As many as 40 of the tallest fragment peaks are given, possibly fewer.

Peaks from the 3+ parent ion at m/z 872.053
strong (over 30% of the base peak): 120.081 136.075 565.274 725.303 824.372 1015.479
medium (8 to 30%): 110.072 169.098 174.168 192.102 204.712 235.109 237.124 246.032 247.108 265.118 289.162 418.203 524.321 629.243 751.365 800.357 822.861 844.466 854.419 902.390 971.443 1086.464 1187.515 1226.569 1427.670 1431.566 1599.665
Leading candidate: YTEEELHIPADETDFVC(+57.02)FEGGR (99%)
PTMs: carbamidomethylation on C17; Calculated monoisotopic mass: 2613.1329 Da; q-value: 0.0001; Order taken from the database: Y1-T2, E3-H7, P9-A10, D11-E12, G20-R22
Marked peaks: 110.072 -> H immonium, 120.081 -> F immonium, 136.075 -> Y immonium, 169.098 -> PA internal, 237.124 -> a2, 247.108 -> b2-H2O, 265.118 -> b2, 289.162 -> y3, 418.203 -> y4, 565.274 -> y5, 629.243 -> PADETD internal, 725.303 -> y6, 824.372 -> y7, 902.390 -> b7, 971.443 -> y8, 1015.479 -> b8, 1086.464 -> y9, 1187.515 -> y10, 1431.566 -> y12, 1599.665 -> y14

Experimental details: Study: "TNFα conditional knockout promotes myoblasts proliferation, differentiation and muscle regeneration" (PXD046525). The material is from Mus musculus. Sample conditions: material: primary myoblasts; genotype: floxed control (Tnf flox); time: 2 days differentiation; extract: nuclear protein fraction. The digesting enzyme was trypsin. Instrument = Orbitrap Exploris 480; fragmentation = HCD.